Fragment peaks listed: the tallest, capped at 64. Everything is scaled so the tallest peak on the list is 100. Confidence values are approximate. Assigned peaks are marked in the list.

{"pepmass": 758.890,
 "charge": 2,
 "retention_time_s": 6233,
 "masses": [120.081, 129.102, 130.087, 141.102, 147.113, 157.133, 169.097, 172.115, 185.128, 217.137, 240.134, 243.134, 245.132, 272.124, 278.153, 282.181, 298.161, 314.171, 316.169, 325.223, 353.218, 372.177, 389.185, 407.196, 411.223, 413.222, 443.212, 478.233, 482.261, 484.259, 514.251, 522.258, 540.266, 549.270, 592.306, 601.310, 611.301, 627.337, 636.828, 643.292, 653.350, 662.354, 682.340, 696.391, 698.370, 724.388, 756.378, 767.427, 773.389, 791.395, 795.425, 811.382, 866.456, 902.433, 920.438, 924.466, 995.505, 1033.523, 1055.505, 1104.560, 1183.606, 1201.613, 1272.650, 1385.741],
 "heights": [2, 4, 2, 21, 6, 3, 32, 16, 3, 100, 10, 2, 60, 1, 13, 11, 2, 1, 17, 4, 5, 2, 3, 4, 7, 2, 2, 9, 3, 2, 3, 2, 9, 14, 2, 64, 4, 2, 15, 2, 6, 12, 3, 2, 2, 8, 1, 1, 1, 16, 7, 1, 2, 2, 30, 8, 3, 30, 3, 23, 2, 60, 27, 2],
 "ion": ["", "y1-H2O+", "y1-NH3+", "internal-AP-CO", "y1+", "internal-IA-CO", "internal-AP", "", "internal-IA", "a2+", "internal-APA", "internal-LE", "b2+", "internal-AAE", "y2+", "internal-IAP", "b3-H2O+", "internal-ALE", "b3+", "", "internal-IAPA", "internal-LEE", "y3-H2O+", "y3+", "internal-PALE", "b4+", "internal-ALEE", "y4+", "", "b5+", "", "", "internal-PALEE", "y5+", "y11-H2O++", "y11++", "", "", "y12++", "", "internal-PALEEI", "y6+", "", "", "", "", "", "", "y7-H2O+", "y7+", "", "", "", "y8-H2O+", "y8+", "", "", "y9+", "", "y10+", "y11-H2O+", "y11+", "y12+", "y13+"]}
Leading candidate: MIAPALEEIAAEMK
Confidence: 99%
Other candidates: nothing close
Modifications: none
Molecular formula: C66H113N15O21S2
Monoisotopic mass: 1515.7677 Da
Intensity explained: 89%
Cleavages seen: 13 of 13
Precursor neutral mass: 1515.765 Da
Residues the ladder does not order: none

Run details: The sample derives from Methylocystis hydrogenophila. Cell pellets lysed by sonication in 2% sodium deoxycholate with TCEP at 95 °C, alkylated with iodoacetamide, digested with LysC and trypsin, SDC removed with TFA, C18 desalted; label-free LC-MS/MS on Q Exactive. Sample conditions: strain: SC2; material: cells. The enzyme used for digestion was trypsin. Instrument used: Q Exactive.